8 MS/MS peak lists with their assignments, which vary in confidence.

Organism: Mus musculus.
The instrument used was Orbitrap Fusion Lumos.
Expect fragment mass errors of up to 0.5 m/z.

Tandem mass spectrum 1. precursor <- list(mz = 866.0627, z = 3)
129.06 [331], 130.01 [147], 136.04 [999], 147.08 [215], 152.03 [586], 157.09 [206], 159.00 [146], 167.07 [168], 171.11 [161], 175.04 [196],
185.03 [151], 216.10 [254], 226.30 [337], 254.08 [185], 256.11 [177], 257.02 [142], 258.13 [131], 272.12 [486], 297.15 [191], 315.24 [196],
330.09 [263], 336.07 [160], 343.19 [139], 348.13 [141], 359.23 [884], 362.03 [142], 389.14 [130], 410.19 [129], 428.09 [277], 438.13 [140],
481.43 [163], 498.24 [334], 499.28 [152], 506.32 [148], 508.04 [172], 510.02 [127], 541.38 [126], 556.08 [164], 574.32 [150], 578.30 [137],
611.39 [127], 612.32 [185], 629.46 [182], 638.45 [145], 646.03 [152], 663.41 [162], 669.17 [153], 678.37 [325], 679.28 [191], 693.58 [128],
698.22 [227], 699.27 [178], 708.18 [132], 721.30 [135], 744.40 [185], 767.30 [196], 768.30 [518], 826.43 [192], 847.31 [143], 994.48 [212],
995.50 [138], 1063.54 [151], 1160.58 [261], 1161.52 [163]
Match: not identified

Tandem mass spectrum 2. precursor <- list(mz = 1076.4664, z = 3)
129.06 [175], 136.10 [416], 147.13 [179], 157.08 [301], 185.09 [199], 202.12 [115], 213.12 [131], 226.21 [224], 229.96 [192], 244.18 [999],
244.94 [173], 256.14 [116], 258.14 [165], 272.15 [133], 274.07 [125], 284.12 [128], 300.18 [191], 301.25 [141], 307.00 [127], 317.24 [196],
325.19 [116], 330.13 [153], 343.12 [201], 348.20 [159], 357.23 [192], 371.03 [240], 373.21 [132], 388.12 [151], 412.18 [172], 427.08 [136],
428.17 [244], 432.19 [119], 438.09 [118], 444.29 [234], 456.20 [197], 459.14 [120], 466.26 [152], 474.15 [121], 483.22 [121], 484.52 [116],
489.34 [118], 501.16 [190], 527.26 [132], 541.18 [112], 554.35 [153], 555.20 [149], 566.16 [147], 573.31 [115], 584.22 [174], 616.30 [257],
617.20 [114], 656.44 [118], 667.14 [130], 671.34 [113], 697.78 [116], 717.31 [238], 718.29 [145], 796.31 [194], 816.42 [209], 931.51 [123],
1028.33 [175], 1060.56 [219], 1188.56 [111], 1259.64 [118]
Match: AISNDALDSSTPGSEGSS[Phospho]PDAQEDVTGDSLPK [0.45]; or AISNDALDSST[Phospho]PGSEGSSPDAQEDVTGDSLPK [0.15]; or AISNDALDSSTPGSEGS[Phospho]SPDAQEDVTGDSLPK [0.10]; or AISNDALDSS[Phospho]TPGSEGSSPDAQEDVTGDSLPK [0.05]; or other [0.25]
The doubt is over which residue is modified.
Annotated peaks (first sequence):
129.06 [175] [y1-H2O], 136.10 [416] [unassigned], 147.13 [179] [y1], 157.08 [301] [a2], 185.09 [199] [b2], 202.12 [115] [unassigned], 213.12 [131] [unassigned], 226.21 [224] [unassigned], 229.96 [192] [unassigned], 244.18 [999] [y2],
244.94 [173] [unassigned], 256.14 [116] [unassigned], 258.14 [165] [unassigned], 272.15 [133] [b3], 274.07 [125] [unassigned], 284.12 [128] [unassigned], 300.18 [191] [unassigned], 301.25 [141] [unassigned], 307.00 [127] [unassigned], 317.24 [196] [unassigned],
325.19 [116] [unassigned], 330.13 [153] [unassigned], 343.12 [201] [unassigned], 348.20 [159] [unassigned], 357.23 [192] [y3], 371.03 [240] [unassigned], 373.21 [132] [unassigned], 388.12 [151] [unassigned], 412.18 [172] [unassigned], 427.08 [136] [unassigned],
428.17 [244] [unassigned], 432.19 [119] [unassigned], 438.09 [118] [unassigned], 444.29 [234] [y4], 456.20 [197] [unassigned], 459.14 [120] [unassigned], 466.26 [152] [y9(2+)], 474.15 [121] [unassigned], 483.22 [121] [b5-H2O], 484.52 [116] [unassigned],
489.34 [118] [unassigned], 501.16 [190] [b5], 527.26 [132] [unassigned], 541.18 [112] [unassigned], 554.35 [153] [unassigned], 555.20 [149] [unassigned], 566.16 [147] [unassigned], 573.31 [115] [unassigned], 584.22 [174] [unassigned], 616.30 [257] [y6],
617.20 [114] [y6 M+1], 656.44 [118] [unassigned], 667.14 [130] [unassigned], 671.34 [113] [unassigned], 697.78 [116] [unassigned], 717.31 [238] [y7], 718.29 [145] [y7 M+1], 796.31 [194] [unassigned], 816.42 [209] [y8], 931.51 [123] [y9],
1028.33 [175] [unassigned], 1060.56 [219] [y10], 1188.56 [111] [y11], 1259.64 [118] [y12]

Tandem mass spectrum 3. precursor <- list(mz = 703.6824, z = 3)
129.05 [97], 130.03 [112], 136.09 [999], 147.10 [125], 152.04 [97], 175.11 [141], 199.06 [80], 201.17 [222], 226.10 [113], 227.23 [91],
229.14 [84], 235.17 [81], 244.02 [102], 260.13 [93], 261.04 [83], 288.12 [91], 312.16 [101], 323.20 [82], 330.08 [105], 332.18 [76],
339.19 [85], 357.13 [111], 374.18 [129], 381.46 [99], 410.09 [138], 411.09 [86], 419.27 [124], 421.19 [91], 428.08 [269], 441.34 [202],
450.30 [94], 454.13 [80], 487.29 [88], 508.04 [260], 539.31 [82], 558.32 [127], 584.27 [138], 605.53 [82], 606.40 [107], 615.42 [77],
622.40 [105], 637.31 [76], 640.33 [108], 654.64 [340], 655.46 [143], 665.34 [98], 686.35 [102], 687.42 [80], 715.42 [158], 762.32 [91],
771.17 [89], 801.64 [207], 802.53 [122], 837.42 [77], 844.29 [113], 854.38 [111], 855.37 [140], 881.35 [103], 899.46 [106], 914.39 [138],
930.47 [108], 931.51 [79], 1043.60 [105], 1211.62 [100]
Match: LS[Phospho]PQMTQSLLENEALNLK [0.90]; or LSPQMT[Phospho]QSLLENEALNLK [0.05]
The doubt is over which residue is modified.
Share of listed intensity explained: 25%
Organism: Mus musculus
Annotated peaks (first sequence):
129.05 [97] [y1-H2O], 130.03 [112] [y1-NH3], 136.09 [999] [unassigned], 147.10 [125] [y1], 152.04 [97] [unassigned], 175.11 [141] [unassigned], 199.06 [80] [unassigned], 201.17 [222] [unassigned], 226.10 [113] [unassigned], 227.23 [91] [unassigned],
229.14 [84] [unassigned], 235.17 [81] [unassigned], 244.02 [102] [unassigned], 260.13 [93] [y2], 261.04 [83] [unassigned], 288.12 [91] [unassigned], 312.16 [101] [unassigned], 323.20 [82] [unassigned], 330.08 [105] [unassigned], 332.18 [76] [unassigned],
339.19 [85] [unassigned], 357.13 [111] [unassigned], 374.18 [129] [y3], 381.46 [99] [unassigned], 410.09 [138] [unassigned], 411.09 [86] [unassigned], 419.27 [124] [unassigned], 421.19 [91] [unassigned], 428.08 [269] [unassigned], 441.34 [202] [unassigned],
450.30 [94] [unassigned], 454.13 [80] [unassigned], 487.29 [88] [y4], 508.04 [260] [unassigned], 539.31 [82] [b5-H3PO4], 558.32 [127] [y5], 584.27 [138] [unassigned], 605.53 [82] [unassigned], 606.40 [107] [unassigned], 615.42 [77] [unassigned],
622.40 [105] [y11(2+)], 637.31 [76] [b5], 640.33 [108] [b6-H3PO4], 654.64 [340] [b11(2+)], 655.46 [143] [unassigned], 665.34 [98] [unassigned], 686.35 [102] [y12(2+)], 687.42 [80] [y6], 715.42 [158] [unassigned], 762.32 [91] [unassigned],
771.17 [89] [unassigned], 801.64 [207] [unassigned], 802.53 [122] [unassigned], 837.42 [77] [unassigned], 844.29 [113] [unassigned], 854.38 [111] [unassigned], 855.37 [140] [b8-H3PO4], 881.35 [103] [unassigned], 899.46 [106] [unassigned], 914.39 [138] [unassigned],
930.47 [108] [y8], 931.51 [79] [y8 M+1], 1043.60 [105] [y9], 1211.62 [100] [unassigned]

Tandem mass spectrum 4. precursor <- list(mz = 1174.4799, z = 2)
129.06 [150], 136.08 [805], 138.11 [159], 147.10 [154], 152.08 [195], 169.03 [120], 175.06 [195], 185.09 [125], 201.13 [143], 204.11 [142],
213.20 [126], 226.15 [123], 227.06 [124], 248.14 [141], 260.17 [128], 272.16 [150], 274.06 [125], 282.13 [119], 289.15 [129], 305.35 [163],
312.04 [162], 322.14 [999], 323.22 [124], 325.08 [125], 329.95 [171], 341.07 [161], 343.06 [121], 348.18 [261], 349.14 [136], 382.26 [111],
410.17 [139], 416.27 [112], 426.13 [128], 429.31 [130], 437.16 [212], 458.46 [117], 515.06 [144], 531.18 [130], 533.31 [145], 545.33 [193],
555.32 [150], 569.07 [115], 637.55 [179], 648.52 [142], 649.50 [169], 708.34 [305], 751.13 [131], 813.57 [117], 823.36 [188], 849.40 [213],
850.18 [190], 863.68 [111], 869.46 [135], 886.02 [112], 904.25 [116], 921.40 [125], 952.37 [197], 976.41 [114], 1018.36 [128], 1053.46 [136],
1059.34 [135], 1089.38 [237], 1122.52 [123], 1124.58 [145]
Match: LST[Phospho]TPSPTNS[Phospho]LHEDGVDDFR [0.20]; or LST[Phospho]TPS[Phospho]PTNSLHEDGVDDFR [0.10]; or LST[Phospho]TPSPT[Phospho]NSLHEDGVDDFR [0.10]; or LSTTPS[Phospho]PTNS[Phospho]LHEDGVDDFR [0.10]; or other [0.50]
The doubt is over which residue is modified.
Annotated peaks (first sequence):
129.06 [150] [unassigned], 136.08 [805] [unassigned], 138.11 [159] [unassigned], 147.10 [154] [unassigned], 152.08 [195] [unassigned], 169.03 [120] [unassigned], 175.06 [195] [y1], 185.09 [125] [unassigned], 201.13 [143] [b2], 204.11 [142] [unassigned],
213.20 [126] [unassigned], 226.15 [123] [unassigned], 227.06 [124] [unassigned], 248.14 [141] [unassigned], 260.17 [128] [unassigned], 272.16 [150] [unassigned], 274.06 [125] [unassigned], 282.13 [119] [unassigned], 289.15 [129] [unassigned], 305.35 [163] [unassigned],
312.04 [162] [unassigned], 322.14 [999] [y2], 323.22 [124] [unassigned], 325.08 [125] [unassigned], 329.95 [171] [unassigned], 341.07 [161] [unassigned], 343.06 [121] [unassigned], 348.18 [261] [unassigned], 349.14 [136] [unassigned], 382.26 [111] [unassigned],
410.17 [139] [unassigned], 416.27 [112] [unassigned], 426.13 [128] [unassigned], 429.31 [130] [unassigned], 437.16 [212] [y3], 458.46 [117] [unassigned], 515.06 [144] [unassigned], 531.18 [130] [unassigned], 533.31 [145] [unassigned], 545.33 [193] [unassigned],
555.32 [150] [unassigned], 569.07 [115] [unassigned], 637.55 [179] [unassigned], 648.52 [142] [unassigned], 649.50 [169] [unassigned], 708.34 [305] [y6], 751.13 [131] [unassigned], 813.57 [117] [unassigned], 823.36 [188] [y7], 849.40 [213] [unassigned],
850.18 [190] [unassigned], 863.68 [111] [unassigned], 869.46 [135] [unassigned], 886.02 [112] [unassigned], 904.25 [116] [unassigned], 921.40 [125] [unassigned], 952.37 [197] [y8], 976.41 [114] [unassigned], 1018.36 [128] [unassigned], 1053.46 [136] [unassigned],
1059.34 [135] [unassigned], 1089.38 [237] [y9], 1122.52 [123] [unassigned], 1124.58 [145] [unassigned]

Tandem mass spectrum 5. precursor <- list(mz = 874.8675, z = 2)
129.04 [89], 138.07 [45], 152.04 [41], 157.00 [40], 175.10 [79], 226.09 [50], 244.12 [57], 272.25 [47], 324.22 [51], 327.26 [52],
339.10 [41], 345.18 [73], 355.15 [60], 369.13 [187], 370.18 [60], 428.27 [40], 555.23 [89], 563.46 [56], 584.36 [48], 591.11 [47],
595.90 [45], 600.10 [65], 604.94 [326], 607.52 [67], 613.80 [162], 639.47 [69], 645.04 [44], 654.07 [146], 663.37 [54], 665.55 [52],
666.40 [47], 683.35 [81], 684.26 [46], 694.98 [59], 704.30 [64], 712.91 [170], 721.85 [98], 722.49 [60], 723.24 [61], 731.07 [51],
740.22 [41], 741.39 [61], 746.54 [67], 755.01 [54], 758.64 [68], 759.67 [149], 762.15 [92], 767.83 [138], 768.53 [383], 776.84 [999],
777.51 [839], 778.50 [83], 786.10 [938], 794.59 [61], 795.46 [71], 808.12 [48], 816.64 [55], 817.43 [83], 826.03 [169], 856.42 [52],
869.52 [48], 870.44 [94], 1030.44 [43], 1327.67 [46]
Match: RS[Phospho]EAEEGEVRT[Phospho]PTK [0.65]; or RS[Phospho]EAEEGEVRTPT[Phospho]K [0.35]
The doubt is over which residue is modified.
Organism: Mus musculus
Annotated peaks (first sequence):
129.04 [89] [a1 or y1-H2O], 138.07 [45] [unassigned], 152.04 [41] [unassigned], 157.00 [40] [unassigned], 175.10 [79] [unassigned], 226.09 [50] [b2-H3PO4], 244.12 [57] [unassigned], 272.25 [47] [unassigned], 324.22 [51] [b2], 327.26 [52] [y3-H2O],
339.10 [41] [unassigned], 345.18 [73] [y3], 355.15 [60] [b3-H3PO4], 369.13 [187] [unassigned], 370.18 [60] [unassigned], 428.27 [40] [y4-H3PO4], 555.23 [89] [b5-H3PO4], 563.46 [56] [b10-H3PO4(2+)], 584.36 [48] [y5-H3PO4], 591.11 [47] [unassigned],
595.90 [45] [unassigned], 600.10 [65] [unassigned], 604.94 [326] [unassigned], 607.52 [67] [unassigned], 613.80 [162] [unassigned], 639.47 [69] [unassigned], 645.04 [44] [unassigned], 654.07 [146] [b11-H3PO4(2+)], 663.37 [54] [unassigned], 665.55 [52] [unassigned],
666.40 [47] [unassigned], 683.35 [81] [y6-H3PO4], 684.26 [46] [unassigned], 694.98 [59] [unassigned], 704.30 [64] [unassigned], 712.91 [170] [unassigned], 721.85 [98] [unassigned], 722.49 [60] [unassigned], 723.24 [61] [unassigned], 731.07 [51] [unassigned],
740.22 [41] [unassigned], 741.39 [61] [b7-H3PO4], 746.54 [67] [unassigned], 755.01 [54] [unassigned], 758.64 [68] [unassigned], 759.67 [149] [unassigned], 762.15 [92] [unassigned], 767.83 [138] [unassigned], 768.53 [383] [unassigned], 776.84 [999] [unassigned],
777.51 [839] [unassigned], 778.50 [83] [unassigned], 786.10 [938] [unassigned], 794.59 [61] [unassigned], 795.46 [71] [unassigned], 808.12 [48] [unassigned], 816.64 [55] [unassigned], 817.43 [83] [unassigned], 826.03 [169] [prec-H3PO4(2+)], 856.42 [52] [unassigned],
869.52 [48] [y8-H3PO4], 870.44 [94] [b8-H3PO4], 1030.44 [43] [unassigned], 1327.67 [46] [y12-H3PO4]

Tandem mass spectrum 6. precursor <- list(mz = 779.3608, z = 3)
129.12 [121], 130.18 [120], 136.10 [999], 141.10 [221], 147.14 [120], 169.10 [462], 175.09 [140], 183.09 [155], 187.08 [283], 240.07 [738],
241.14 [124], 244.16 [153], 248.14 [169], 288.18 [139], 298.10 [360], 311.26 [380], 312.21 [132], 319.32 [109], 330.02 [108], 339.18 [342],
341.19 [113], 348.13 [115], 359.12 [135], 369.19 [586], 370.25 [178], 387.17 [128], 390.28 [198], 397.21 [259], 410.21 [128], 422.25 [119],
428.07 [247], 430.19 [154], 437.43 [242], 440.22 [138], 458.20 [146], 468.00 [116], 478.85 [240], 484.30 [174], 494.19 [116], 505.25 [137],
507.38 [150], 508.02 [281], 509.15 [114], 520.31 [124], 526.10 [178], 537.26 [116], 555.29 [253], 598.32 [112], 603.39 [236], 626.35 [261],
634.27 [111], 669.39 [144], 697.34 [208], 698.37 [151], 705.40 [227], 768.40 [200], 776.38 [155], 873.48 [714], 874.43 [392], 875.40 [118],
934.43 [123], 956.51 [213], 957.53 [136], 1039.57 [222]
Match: unassigned

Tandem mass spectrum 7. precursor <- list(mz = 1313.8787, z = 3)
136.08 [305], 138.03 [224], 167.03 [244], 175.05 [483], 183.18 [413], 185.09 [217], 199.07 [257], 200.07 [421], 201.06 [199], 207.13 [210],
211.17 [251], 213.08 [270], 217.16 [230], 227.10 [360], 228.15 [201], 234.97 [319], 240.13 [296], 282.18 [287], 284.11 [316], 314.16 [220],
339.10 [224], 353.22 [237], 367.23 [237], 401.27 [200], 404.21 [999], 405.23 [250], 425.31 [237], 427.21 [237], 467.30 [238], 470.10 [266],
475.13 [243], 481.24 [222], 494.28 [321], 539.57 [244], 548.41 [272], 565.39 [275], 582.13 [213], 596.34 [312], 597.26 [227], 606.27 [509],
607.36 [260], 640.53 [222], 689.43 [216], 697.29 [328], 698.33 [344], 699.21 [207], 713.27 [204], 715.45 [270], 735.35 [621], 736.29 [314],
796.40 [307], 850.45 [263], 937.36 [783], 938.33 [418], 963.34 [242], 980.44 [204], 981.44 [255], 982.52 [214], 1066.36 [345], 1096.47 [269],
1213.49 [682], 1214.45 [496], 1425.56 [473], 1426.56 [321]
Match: no peptide assigned

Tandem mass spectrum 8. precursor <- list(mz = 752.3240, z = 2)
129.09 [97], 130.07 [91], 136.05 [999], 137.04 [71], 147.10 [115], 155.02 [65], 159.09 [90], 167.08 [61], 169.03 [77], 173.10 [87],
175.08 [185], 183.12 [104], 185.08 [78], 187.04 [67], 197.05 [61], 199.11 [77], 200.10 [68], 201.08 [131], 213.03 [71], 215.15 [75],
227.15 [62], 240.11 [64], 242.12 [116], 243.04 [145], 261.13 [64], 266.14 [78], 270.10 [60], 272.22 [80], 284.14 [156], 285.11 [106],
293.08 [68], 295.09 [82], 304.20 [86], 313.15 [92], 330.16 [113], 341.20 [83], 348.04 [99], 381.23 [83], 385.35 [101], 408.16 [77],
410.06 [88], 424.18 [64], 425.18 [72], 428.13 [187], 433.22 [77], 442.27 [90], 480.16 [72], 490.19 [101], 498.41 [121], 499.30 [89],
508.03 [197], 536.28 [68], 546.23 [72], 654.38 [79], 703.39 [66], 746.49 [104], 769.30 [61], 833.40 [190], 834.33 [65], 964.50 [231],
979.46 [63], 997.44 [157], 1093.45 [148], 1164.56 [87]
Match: TGT[Phospho]AEMSSILEER [0.80]; or T[Phospho]GTAEMSSILEER [0.20]
The doubt is over which residue is modified.
Organism: Mus musculus
Annotated peaks (first sequence):
129.09 [97] [unassigned], 130.07 [91] [unassigned], 136.05 [999] [unassigned], 137.04 [71] [unassigned], 147.10 [115] [unassigned], 155.02 [65] [unassigned], 159.09 [90] [b2], 167.08 [61] [unassigned], 169.03 [77] [unassigned], 173.10 [87] [unassigned],
175.08 [185] [y1], 183.12 [104] [unassigned], 185.08 [78] [unassigned], 187.04 [67] [unassigned], 197.05 [61] [unassigned], 199.11 [77] [unassigned], 200.10 [68] [unassigned], 201.08 [131] [unassigned], 213.03 [71] [unassigned], 215.15 [75] [unassigned],
227.15 [62] [unassigned], 240.11 [64] [unassigned], 242.12 [116] [b3-H3PO4], 243.04 [145] [unassigned], 261.13 [64] [unassigned], 266.14 [78] [unassigned], 270.10 [60] [unassigned], 272.22 [80] [unassigned], 284.14 [156] [unassigned], 285.11 [106] [unassigned],
293.08 [68] [unassigned], 295.09 [82] [unassigned], 304.20 [86] [y2], 313.15 [92] [b4-H3PO4], 330.16 [113] [unassigned], 341.20 [83] [unassigned], 348.04 [99] [unassigned], 381.23 [83] [unassigned], 385.35 [101] [unassigned], 408.16 [77] [y7-H2O(2+)],
410.06 [88] [unassigned], 424.18 [64] [unassigned], 425.18 [72] [unassigned], 428.13 [187] [unassigned], 433.22 [77] [y3], 442.27 [90] [b5-H3PO4], 480.16 [72] [unassigned], 490.19 [101] [unassigned], 498.41 [121] [unassigned], 499.30 [89] [unassigned],
508.03 [197] [unassigned], 536.28 [68] [unassigned], 546.23 [72] [y4], 654.38 [79] [unassigned], 703.39 [66] [unassigned], 746.49 [104] [y6], 769.30 [61] [unassigned], 833.40 [190] [y7], 834.33 [65] [y7 M+1], 964.50 [231] [y8],
979.46 [63] [unassigned], 997.44 [157] [unassigned], 1093.45 [148] [y9], 1164.56 [87] [y10]